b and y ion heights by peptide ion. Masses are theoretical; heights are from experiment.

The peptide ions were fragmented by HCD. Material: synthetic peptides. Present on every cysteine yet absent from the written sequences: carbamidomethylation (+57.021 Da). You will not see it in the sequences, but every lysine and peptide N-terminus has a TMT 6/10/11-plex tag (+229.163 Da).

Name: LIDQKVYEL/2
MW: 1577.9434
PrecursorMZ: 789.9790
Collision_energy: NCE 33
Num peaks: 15
261.145 1 y2
343.254 49 b1
456.338 26 b2
528.845 34 b5++
571.365 86 b3
578.379 62 b6++
659.910 60 b7++
699.424 6 b4
724.432 100 b8++
880.534 9 y5
1008.593 46 y6
1056.682 3 b5
1123.620 22 y7
1155.750 1 b6
1236.704 23 y8

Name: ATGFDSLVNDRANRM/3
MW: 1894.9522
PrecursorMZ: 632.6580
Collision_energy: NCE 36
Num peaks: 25
150.058 4 y1
301.207 23 b1
306.159 3 y2
324.174 69 y5++
381.687 4 y6++
402.255 10 b2
420.202 6 y3
438.709 2 y7++
459.276 21 b3
488.243 4 y8++
491.239 13 y4
544.785 1 y9++
588.301 100 y10++
606.345 21 b4
645.815 3 y11++
647.341 8 y5
703.367 6 b11++
721.372 72 b5
747.860 7 y13++
795.907 11 b13++
798.383 9 y14++
808.404 47 b6
921.488 19 b7
1020.556 3 b8
1249.626 5 b10

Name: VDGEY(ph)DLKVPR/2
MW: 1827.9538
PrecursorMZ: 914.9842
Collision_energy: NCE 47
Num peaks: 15
175.119 59 y1
272.172 89 y2
329.239 48 b1
371.240 28 y3
421.295 6 y5++
444.266 100 b2
501.287 14 b3
630.330 23 b4
728.498 11 y4
841.582 54 y5
873.359 3 b5
956.609 4 y6
988.386 19 b6
1101.470 3 b7
1385.703 4 y9

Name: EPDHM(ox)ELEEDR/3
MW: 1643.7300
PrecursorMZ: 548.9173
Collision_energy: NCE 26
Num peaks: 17
175.119 2 y1
290.146 2 y2
354.679 5 b4++
428.197 4 b5++
469.200 2 y7++
492.718 4 b6++
537.730 3 y8++
548.231 2 y4
549.260 100 b7++
571.292 4 b3
613.782 1 b8++
661.315 3 y5
678.303 2 b9++
708.351 2 b4
735.816 2 b10++
790.358 4 y6
937.393 2 y7

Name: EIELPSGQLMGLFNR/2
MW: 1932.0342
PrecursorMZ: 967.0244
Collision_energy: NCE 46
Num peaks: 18
175.119 19 y1
289.162 4 y2
359.213 100 b1
436.230 4 y3
472.297 32 b2
549.314 3 y4
601.339 57 b3
606.336 4 y5
714.424 27 b4
737.376 3 y6
850.460 2 y7
898.508 2 b6
955.530 2 b7
1035.540 2 y9
1083.588 4 b8
1122.572 1 y10
1219.625 4 y11
1332.709 2 y12